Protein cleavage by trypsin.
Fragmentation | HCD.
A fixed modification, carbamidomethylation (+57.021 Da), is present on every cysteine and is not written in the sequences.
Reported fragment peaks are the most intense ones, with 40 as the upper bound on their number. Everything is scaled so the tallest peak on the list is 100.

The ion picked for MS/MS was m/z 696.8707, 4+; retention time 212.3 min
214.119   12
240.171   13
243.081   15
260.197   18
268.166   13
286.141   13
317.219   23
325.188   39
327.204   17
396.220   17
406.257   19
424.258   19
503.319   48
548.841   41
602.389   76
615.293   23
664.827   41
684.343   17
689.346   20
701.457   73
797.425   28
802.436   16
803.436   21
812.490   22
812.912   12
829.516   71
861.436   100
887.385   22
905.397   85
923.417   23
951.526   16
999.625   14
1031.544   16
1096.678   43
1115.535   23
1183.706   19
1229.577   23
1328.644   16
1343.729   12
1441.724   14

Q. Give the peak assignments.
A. y(2) = 260.197; y(3) = 317.219; y(5) = 503.319; y(6) = 602.389; y(7) = 701.457; y(8) = 829.516; y(10) = 999.625; y(11) = 1096.678; y(11) 2+ = 548.841; y(12) = 1183.706; y(13) = 1343.729; b(8) = 905.397; b(10) = 1115.535; b(11) = 1229.577; b(11) 2+ = 615.293; b(12) = 1328.644; b(12) 2+ = 664.827; b(13) = 1441.724; y(8)-NH3 = 812.490; y(8)-H2O 2+ = 406.257; b(8)-H2O = 887.385; int. NV = 214.119; int. PGI = 268.166; int. PLN = 325.188; int. LNV = 327.204; int. PLNV = 424.258

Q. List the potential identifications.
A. SDTQRDTTPLNVLCSPGIQVVSVGIK
ID confidence: 0.99
Also possible: -

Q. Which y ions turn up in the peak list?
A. y2, y3, y5, y6, y7, y8, y10, y11, y12 and y13.

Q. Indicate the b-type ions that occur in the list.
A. b8, b10, b11, b12 and b13.